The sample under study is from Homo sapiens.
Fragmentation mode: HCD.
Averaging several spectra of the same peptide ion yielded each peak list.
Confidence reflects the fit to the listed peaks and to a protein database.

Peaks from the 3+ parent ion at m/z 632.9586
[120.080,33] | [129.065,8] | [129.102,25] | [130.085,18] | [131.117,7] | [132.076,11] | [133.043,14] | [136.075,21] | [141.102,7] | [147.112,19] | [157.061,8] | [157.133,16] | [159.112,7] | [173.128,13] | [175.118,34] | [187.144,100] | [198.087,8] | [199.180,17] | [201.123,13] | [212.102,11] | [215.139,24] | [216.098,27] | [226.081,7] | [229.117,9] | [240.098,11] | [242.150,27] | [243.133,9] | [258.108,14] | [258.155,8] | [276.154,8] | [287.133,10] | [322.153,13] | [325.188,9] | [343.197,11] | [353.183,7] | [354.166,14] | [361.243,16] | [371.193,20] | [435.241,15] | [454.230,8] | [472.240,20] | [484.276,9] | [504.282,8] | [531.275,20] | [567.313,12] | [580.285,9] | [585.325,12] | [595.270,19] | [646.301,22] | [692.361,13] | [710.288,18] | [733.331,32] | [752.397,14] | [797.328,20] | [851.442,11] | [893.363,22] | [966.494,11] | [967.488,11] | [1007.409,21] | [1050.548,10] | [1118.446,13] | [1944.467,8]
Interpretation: TIQELLQNC[Carbamidomethyl]SDC[Carbamidomethyl]LM[Oxidation]R
Posterior probability: 0.99
Modifications: carbamidomethylation on C9, carbamidomethylation on C12 and oxidation on M14
Chemical formula: C75H129N23O28S3
Calculated mass: 1895.8540 Da
Intensity explained: 49%
Protein's organism: Homo sapiens
Annotated peaks: 133.04 is imm C(cam), 175.12 is y1, 187.14 is a2, 215.14 is b2, 258.16 is y2-CH4SO, 322.15 is y2, 325.19 is b3-H2O, 343.20 is b3, 353.18 is int(IQE-H2O), 371.19 is int(IQE), 435.24 is y3, 454.23 is b4-H2O, 472.24 is b4, 484.28 is int(IQEL), 531.28 is y4-CH4SO, 567.31 is b5-H2O, 585.33 is b5, 595.27 is y4, 646.30 is y5-CH4SO, 710.29 is y5, 733.33 is y6-CH4SO, 797.33 is y6, 893.36 is y7-CH4SO, 1007.41 is y8-CH4SO